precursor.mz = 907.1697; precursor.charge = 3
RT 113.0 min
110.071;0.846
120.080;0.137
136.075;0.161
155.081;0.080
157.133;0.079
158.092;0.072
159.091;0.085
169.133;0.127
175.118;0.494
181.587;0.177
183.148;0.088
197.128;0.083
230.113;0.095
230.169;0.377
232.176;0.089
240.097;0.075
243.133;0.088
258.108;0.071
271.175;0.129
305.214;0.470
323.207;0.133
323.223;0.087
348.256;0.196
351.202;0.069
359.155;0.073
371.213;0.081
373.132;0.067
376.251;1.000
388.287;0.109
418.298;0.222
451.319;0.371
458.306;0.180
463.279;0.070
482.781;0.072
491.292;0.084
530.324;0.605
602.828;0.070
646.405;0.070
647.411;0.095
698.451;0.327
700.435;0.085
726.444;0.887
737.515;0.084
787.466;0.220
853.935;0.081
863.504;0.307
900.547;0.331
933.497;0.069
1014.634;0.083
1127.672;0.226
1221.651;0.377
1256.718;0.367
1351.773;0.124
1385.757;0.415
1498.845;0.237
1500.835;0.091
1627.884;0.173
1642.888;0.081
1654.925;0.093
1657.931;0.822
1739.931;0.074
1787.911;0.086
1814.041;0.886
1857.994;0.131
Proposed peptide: [TMTpro]-APGPVHTQEIEENLLSLEVAIR (99%)
Modified residues: a TMTpro tag on the N-terminus | Calculated mass: 2718.4877 Da | Backbone bonds with an ion: 16 of 21 | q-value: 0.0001 | Organism: Mus musculus | Observed mass: 2718.487 Da
Fragment annotation:
110.071: immonium H
155.081: internal PG
158.092: y1-NH3
169.133: internal PV-CO
175.118: y1
197.128: internal PV
230.113: internal TQ
240.097: internal QE-H2O
243.133: internal EI
258.108: internal QE
271.175: y2-NH3
305.214: cleaved tag
348.256: a1
351.202: internal PGPV
359.155: internal TQE
373.132: internal EEN
376.251: b1
458.306: y4
482.781: b7(2+)
530.324: b3
698.451: a5
700.435: y6
726.444: b5
787.466: y7
853.935: b13(2+)
863.504: b6
900.547: y8
1127.672: y10
1221.651: b9
1256.718: y11
1385.757: y12
1498.845: y13
1627.884: y14

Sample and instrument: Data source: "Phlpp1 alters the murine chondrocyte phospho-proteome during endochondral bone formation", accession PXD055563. The biological material was derived from Mus musculus. Experimental condition: material: chondrocytes; extract: total protein (unenriched); fraction: 10. The peptides result from digestion with trypsin. Spectra were acquired on Orbitrap Fusion Lumos.